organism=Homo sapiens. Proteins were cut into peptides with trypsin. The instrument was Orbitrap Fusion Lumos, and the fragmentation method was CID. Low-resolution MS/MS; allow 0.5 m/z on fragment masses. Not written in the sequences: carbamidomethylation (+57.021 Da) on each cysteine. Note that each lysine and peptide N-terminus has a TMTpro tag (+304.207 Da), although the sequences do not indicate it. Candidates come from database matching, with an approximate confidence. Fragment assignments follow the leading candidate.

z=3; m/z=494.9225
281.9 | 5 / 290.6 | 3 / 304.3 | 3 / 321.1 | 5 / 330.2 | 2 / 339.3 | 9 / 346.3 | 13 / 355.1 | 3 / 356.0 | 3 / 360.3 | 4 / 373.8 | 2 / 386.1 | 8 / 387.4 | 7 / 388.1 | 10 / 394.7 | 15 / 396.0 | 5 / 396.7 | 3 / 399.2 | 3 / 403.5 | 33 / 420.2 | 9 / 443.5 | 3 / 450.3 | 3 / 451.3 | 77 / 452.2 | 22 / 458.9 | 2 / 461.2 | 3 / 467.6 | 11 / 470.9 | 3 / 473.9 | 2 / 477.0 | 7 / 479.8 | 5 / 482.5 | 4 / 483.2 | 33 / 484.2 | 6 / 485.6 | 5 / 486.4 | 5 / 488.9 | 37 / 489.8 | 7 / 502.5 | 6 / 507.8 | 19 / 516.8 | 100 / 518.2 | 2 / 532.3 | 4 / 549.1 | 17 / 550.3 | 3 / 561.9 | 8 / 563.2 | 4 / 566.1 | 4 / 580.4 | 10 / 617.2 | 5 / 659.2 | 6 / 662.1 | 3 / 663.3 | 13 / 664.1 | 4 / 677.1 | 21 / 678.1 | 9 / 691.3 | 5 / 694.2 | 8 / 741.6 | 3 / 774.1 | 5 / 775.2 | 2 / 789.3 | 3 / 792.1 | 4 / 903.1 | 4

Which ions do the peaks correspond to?
420.2: b_1 +D, 549.1: b_2 +E, 677.1: b_3 +Q, 659.2: b_3-H2O, 339.3: b_3^2+ or y_5^2+, 403.5: y_6^2+ or b_4^2+, 467.6: y_7^2+ or b_5^2+, 488.9: p-H2O^3+

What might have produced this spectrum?
DEQQQLDFR (confidence 0.85) or none of these (confidence 0.15)

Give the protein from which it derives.
Inactive tyrosine-protein kinase 7 (PTK7, Q13308), residues 836 to 844.

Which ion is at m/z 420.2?
For m/z 420.2, the assignment is b_1: the first residue (D), charge 1+.